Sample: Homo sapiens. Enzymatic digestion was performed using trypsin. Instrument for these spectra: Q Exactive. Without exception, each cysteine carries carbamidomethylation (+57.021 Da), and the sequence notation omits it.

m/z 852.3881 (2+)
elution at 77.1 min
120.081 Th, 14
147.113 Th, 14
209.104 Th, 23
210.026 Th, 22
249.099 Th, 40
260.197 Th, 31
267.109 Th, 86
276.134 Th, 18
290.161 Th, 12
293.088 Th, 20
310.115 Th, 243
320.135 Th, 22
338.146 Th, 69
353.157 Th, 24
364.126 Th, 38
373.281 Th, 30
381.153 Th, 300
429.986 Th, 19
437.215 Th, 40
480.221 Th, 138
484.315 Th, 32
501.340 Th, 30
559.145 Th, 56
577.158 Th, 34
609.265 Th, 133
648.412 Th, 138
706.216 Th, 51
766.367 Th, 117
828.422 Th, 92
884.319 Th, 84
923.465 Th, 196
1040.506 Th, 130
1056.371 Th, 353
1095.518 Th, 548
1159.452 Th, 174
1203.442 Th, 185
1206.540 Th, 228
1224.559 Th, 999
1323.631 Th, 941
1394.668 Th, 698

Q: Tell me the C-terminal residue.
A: Lysine (K)

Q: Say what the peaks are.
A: 147.113 [y(1) +K], 260.197 [y(2) +L], 373.281 [y(3) +L], 501.340 [y(4) +Q], 648.412 [y(5) +F], 923.465 [y(7) +CD], 1095.518 [y(9) +GD], 1224.559 [y(10) +E], 1323.631 [y(11) +V], 1394.668 [y(12) +A], 766.367 [y(13)(2+) +H], 310.115 [b(2) +(carb)-EH], 381.153 [b(3) +A], 480.221 [b(4) +V], 609.265 [b(5) +E], 1056.371 [b(9)], 1203.442 [b(10) +F], 484.315 [y(4)-NH3], 1206.540 [y(10)-H2O], 353.157 [a(3)], 209.104 [internal-HA], 276.134 [internal-FQ], 437.215 [internal-HAVE], 120.081 [imm F]

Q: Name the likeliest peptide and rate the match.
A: (carb)-EHAVEGDCDFQLLK
Certainty: fairly high, 90%

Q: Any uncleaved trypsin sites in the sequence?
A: No.

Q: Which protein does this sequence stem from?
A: Alpha-2-HS-glycoprotein (AHSG, P02765), residues 107 to 120.

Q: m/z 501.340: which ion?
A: m/z 501.340 is y(4): the last 4 residues (QLLK), charge 1+.